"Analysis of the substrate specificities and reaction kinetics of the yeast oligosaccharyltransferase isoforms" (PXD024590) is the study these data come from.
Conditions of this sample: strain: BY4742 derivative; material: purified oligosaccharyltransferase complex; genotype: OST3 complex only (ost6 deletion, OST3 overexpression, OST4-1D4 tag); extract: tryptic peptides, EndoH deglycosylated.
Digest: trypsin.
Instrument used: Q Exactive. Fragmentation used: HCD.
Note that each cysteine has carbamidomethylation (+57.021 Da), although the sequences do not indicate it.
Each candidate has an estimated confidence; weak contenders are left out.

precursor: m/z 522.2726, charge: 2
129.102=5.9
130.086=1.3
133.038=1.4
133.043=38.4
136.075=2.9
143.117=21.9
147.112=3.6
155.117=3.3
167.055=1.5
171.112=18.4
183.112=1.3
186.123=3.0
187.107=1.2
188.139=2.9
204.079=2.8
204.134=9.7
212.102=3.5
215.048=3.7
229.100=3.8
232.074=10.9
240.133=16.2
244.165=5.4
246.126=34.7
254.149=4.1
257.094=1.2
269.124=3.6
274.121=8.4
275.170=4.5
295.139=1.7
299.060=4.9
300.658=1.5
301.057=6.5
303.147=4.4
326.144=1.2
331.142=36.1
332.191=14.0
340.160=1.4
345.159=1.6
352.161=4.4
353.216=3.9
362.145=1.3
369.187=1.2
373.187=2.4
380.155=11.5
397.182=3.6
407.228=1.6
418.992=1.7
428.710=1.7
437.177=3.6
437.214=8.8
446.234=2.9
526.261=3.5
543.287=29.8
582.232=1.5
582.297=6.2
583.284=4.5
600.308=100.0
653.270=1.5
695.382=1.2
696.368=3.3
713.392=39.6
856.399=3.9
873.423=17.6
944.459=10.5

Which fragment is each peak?
129.10 [y1-H2O]; 130.09 [y1-NH3]; 133.04 [immonium C(cam)]; 143.12 [a2]; 147.11 [y1]; 171.11 [b2]; 186.12 [y2-H2O]; 187.11 [y2-NH3]; 204.08 [internal-AC-CO]; 204.13 [y2]; 212.10 [internal-PN]; 232.07 [internal-AC]; 246.13 [internal-CL-CO]; 269.12 [internal-GPN]; 274.12 [internal-CL]; 275.17 [y3]; 300.66 [y7 2+]; 303.15 [a3]; 326.14 [internal-GPNG]; 331.14 [b3]; 332.19 [y4]; 340.16 [internal-PNGA]; 345.16 [internal-ACL]; 397.18 [internal-PNGAG]; 437.21 [y9 2+]; 446.23 [y5]; 526.26 [y6-NH3]; 543.29 [y6]; 583.28 [y7-NH3]; 600.31 [y7]; 696.37 [y8-NH3]; 713.39 [y8]; 856.40 [y9-NH3]; 873.42 [y9]; 944.46 [y10]

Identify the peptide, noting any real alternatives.
* VACLGPNGAGK (90%)